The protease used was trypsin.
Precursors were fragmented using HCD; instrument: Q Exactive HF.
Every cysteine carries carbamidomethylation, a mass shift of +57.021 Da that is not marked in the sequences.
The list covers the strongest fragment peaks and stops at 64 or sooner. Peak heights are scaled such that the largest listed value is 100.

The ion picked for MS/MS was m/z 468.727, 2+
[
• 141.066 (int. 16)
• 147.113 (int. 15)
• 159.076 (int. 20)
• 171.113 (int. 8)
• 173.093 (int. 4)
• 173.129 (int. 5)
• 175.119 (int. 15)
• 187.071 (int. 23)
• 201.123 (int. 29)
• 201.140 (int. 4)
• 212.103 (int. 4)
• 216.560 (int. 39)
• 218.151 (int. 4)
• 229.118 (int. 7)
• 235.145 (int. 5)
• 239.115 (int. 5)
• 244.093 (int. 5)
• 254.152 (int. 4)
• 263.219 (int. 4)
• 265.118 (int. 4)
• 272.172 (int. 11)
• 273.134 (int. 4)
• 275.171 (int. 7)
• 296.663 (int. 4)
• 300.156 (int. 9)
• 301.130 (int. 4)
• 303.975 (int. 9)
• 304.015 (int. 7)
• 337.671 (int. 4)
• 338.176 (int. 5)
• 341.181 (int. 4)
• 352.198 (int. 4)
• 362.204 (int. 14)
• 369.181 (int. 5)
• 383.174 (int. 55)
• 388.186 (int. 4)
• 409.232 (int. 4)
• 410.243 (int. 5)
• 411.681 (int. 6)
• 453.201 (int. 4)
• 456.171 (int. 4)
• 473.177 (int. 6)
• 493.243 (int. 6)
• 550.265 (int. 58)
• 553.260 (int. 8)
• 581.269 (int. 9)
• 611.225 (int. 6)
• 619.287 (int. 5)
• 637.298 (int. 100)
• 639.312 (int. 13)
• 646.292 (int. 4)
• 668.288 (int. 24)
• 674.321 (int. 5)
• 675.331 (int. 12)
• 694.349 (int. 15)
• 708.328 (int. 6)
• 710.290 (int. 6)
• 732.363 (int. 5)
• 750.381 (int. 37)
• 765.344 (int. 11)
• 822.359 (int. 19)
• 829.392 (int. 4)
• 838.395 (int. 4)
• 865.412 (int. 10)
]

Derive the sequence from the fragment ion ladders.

The neutral mass of the precursor (m/z 468.727, 2+) is 935.439 Da.

y ions: C-terminus first, starting mass water plus a proton (19.018):
y1 147.113: +128.095 = K
y2 218.151: +71.038 = A
y3 275.171: +57.020 = G
y4 362.204: +87.033 = S
y5 493.243: +131.039 = M
y6 550.265: +57.022 = G
y7 637.298: +87.033 = S
y8 750.381: +113.083 = L/I
y9 865.412: +115.031 = D
From the final y ion to the full peptide (MH+): 71.03 = A

Stepping through the b ions from the N-terminus, beginning from a proton (1.007):
b ion 187.071: +186.064 = a gap that fits W, or A + D, or E + G (order open)
b ion 300.156: +113.085 = L/I

Match: ADLSGMSGAK, calculated mass 935.438 Da. The mass differences alone cannot distinguish L from I.

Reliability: 0.99
Fragment assignments: y7 at 637.298, y6 at 550.265, y8 at 750.381, y2-NH3 at 201.123, b2 at 187.071, a2 at 159.076, y1 at 147.113, y4 at 362.204, y9 at 865.412, b3 at 300.156, int(DL) at 229.118, y3 at 275.171, y5 at 493.243, b4-H2O at 369.181, y7-H2O at 619.287, y2 at 218.151